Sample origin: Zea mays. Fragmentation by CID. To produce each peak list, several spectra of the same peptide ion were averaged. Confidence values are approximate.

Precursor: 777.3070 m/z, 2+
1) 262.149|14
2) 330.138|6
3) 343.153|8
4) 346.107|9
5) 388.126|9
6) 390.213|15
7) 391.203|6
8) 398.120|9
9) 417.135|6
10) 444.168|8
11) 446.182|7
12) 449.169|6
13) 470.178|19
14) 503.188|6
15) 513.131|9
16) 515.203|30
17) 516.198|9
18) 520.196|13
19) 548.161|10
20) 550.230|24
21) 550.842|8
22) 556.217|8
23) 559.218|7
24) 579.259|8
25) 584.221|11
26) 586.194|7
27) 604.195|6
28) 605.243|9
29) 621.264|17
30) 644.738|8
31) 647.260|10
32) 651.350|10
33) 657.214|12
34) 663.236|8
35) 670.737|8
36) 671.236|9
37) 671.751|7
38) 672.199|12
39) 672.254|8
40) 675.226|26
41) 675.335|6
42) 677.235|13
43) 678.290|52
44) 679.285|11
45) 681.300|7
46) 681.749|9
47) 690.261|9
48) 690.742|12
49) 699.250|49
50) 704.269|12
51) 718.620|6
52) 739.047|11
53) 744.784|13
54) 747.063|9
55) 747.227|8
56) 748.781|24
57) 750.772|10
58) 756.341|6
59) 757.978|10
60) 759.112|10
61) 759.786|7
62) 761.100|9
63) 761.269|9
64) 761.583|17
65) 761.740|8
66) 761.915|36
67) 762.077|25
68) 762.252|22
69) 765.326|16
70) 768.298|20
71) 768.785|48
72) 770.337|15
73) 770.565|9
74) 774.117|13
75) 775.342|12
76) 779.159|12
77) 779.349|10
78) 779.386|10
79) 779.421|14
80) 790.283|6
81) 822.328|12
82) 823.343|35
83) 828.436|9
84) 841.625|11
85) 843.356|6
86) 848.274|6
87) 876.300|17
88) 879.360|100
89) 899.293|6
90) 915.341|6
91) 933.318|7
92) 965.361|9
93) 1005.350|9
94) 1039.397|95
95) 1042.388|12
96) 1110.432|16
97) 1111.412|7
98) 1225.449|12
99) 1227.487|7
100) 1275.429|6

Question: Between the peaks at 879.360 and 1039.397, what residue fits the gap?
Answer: The step is 160.037; cysteine (C) with carbamidomethylation has residue mass 160.031 and matches it.

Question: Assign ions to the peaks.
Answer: {"y2": 262.149, "y3": 390.213, "y4": 550.230, "y5": 621.264, "y6": 678.290, "y7": 765.326, "y8": 822.328, "y9": 879.360, "y10": 1039.397, "y10^2": 520.196, "y11": 1110.432, "y12": 1225.449, "y13^2": 670.737, "y14^2": 699.250, "y15^2": 748.781, "b5": 444.168, "b6": 515.203, "b7": 675.226, "b10": 876.300, "b11": 933.318, "y14-H2O^2": 690.261, "y14-NH3^2": 690.742, "b7-H2O": 657.214, "b14-NH3": 1275.429, "precursor-H2O^2": 768.298, "precursor-NH3^2": 768.785, "internal AC(+57.02)GG": 346.107, "b6 13C": 516.198, "y13^2 13C": 671.236, "y6 13C": 679.285}

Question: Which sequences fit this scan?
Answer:
  GVGDDAC(+57.02)GGSGAC(+57.02)QSR, almost certain, 99%

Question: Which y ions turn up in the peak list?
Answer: y2, y3, y4, y5, y6, y7, y8, y9, y10, y11, y12, y13, y14 and y15.